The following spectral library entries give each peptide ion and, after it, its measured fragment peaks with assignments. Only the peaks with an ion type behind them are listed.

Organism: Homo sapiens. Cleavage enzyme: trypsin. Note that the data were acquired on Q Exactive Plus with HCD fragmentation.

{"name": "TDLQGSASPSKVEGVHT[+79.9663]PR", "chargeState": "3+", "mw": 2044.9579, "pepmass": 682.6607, "mz_values": [101.071, 102.056, 110.072, 112.087, 131.081, 141.067, 158.092, 159.076, 175.119, 185.092, 186.088, 189.087, 198.087, 199.072, 201.123, 216.098, 216.133, 217.082, 229.117, 242.150, 254.161, 272.171, 313.186, 330.165, 355.209, 453.188, 458.228, 492.267, 546.302, 594.828, 638.346, 643.815, 648.353, 673.855, 717.373, 745.887, 777.393, 785.867, 794.879, 809.911, 810.406, 850.390, 974.441, 1188.635], "intensity_values": [12, 12, 6, 3, 2, 2, 2, 3, 13, 3, 2, 13, 2, 2, 8, 2, 2, 43, 3, 13, 2, 100, 12, 10, 8, 2, 2, 6, 2, 14, 12, 8, 10, 2, 8, 36, 11, 2, 12, 3, 3, 2, 3, 6], "annotation": ["imm Q", "imm E", "imm H", "imm R-NH3", "internal SA-CO", "internal SA-H2O", "y1-NH3", "internal SA", "y1", "internal SP", "internal QG", "a2", "internal GSA-H2O", "b2-H2O", "internal DL-CO", "internal GSA", "internal SK", "b2", "internal DL", "internal LQ", "y2-H2O", "y2", "internal PSK", "b3", "y3-H3PO4", "y3", "b4", "y4-H3PO4", "y10-H3PO4++", "y11-H3PO4++", "y12-H3PO4++", "y11++", "y6-H3PO4", "y13-H3PO4++", "y14-H3PO4++", "y15-H3PO4++", "y7-H3PO4", "y15-H2O++", "y15++", "y16-H3PO4++", "y16-H3PO4++ M+1", "y16-NH3++", "y8", "y11-H3PO4"]}
Est. probability: 0.99

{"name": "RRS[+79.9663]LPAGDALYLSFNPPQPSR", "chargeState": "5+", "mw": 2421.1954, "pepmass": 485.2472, "mz_values": [101.071, 112.087, 120.081, 136.076, 141.102, 158.092, 169.097, 173.129, 175.119, 183.113, 187.071, 191.619, 195.111, 198.122, 201.123, 207.112, 226.118, 235.109, 240.607, 248.161, 262.119, 262.149, 285.217, 292.660, 296.181, 296.686, 313.208, 323.169, 341.144, 341.188, 342.178, 359.204, 372.675, 382.234, 418.229, 453.752, 467.218, 470.238, 487.259, 502.736, 510.288, 559.278, 584.316, 593.291, 640.800, 664.342, 681.365, 795.408], "intensity_values": [2, 3, 48, 100, 3, 3, 2, 2, 29, 2, 2, 7, 2, 3, 3, 23, 13, 2, 2, 3, 4, 3, 7, 8, 2, 3, 4, 4, 9, 28, 10, 33, 2, 11, 47, 16, 74, 8, 8, 35, 9, 10, 27, 8, 3, 3, 30, 3], "annotation": ["imm Q", "imm R-NH3", "imm F", "imm Y", "internal PA-CO", "y1-NH3", "internal PA", "internal LS-CO", "y1", "internal LS-H2O", "internal DA", "b3-H3PO4++", "internal PP", "internal PQ-CO", "internal LS", "internal SF-CO", "internal PQ", "internal SF", "b3++", "b4-H3PO4++", "internal FN", "y2", "a2", "y5++", "b2-NH3", "b5-H3PO4++", "b2", "internal PPQ", "internal PAGD", "y6++", "y3-NH3", "y3", "b6-NH3++", "b3-H3PO4", "b8-H3PO4++", "b9-H3PO4++", "b8++", "y4-NH3", "y4", "b9++", "b10-H3PO4++", "b10++", "y5", "b4", "b11++", "y6-NH3", "y6", "y7"]}
Est. probability: 0.99